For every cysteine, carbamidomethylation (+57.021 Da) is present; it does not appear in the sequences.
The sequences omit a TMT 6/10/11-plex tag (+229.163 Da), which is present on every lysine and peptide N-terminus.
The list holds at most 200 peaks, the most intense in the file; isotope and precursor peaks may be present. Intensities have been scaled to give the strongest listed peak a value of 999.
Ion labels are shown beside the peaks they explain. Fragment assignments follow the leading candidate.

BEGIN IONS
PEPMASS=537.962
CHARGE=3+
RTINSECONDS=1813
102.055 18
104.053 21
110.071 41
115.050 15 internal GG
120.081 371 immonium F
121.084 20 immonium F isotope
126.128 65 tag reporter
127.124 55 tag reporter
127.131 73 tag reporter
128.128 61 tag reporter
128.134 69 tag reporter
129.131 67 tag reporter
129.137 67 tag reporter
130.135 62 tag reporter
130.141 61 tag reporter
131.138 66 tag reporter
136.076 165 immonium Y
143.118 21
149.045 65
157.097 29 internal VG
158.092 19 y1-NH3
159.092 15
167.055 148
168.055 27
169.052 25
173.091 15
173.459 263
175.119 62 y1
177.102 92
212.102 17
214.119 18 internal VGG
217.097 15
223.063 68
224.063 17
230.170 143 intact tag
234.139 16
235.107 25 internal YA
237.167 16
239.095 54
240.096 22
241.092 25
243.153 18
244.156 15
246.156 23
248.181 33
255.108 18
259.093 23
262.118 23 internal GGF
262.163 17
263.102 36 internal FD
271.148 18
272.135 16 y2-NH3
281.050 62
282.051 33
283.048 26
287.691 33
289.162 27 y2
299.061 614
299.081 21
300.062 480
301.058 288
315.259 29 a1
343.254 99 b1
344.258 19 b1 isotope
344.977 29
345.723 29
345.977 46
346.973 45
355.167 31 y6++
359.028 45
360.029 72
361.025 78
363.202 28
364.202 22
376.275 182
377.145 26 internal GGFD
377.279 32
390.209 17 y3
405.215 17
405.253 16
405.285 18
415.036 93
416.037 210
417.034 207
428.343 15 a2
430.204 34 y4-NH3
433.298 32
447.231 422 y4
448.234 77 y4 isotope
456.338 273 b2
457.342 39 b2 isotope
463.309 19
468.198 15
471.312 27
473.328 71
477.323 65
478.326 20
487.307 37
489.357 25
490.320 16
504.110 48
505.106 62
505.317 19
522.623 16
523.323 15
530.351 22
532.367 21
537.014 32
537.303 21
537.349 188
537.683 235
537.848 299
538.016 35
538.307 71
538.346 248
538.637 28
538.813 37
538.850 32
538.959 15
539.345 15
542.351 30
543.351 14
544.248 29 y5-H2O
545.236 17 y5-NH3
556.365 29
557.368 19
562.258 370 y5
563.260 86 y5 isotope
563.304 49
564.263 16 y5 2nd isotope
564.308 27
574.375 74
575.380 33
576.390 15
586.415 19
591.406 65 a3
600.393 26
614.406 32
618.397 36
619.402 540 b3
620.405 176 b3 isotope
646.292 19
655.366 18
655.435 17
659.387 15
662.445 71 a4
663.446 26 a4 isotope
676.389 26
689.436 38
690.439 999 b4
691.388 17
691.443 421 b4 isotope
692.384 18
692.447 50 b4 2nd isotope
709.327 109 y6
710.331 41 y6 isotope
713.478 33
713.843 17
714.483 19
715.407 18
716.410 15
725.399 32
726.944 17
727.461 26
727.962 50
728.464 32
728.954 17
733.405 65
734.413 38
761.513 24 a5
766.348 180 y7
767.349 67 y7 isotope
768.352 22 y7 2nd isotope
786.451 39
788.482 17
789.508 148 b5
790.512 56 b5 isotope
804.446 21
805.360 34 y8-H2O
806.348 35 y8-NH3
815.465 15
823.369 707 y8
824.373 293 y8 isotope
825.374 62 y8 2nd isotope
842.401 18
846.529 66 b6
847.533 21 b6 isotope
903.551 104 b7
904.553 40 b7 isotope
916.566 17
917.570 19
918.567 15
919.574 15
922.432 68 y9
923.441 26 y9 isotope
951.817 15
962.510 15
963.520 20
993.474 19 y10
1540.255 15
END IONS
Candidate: LLYAVGGFDGTNR
Est. probability: 99%
Formula: C70[13C]4H115N18[15N]O21; Intensity explained: 53%; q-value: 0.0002; Protein match: Kelch-like ECH-associated protein 1 (KEAP1, Q14145); Species: Homo sapiens; Measured neutral mass: 1610.864 Da; Residues the ladder does not order: none

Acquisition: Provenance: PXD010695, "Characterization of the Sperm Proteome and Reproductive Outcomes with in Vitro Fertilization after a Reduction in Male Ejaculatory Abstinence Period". Species of origin: Homo sapiens. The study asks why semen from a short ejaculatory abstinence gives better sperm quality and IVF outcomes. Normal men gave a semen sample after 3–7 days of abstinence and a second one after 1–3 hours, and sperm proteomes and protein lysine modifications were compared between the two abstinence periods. Recorded for this sample: material: sperm from semen; clinical group: normal. The peptides come from proteins digested with trypsin. Recorded with HCD fragmentation (instrument: Orbitrap Fusion).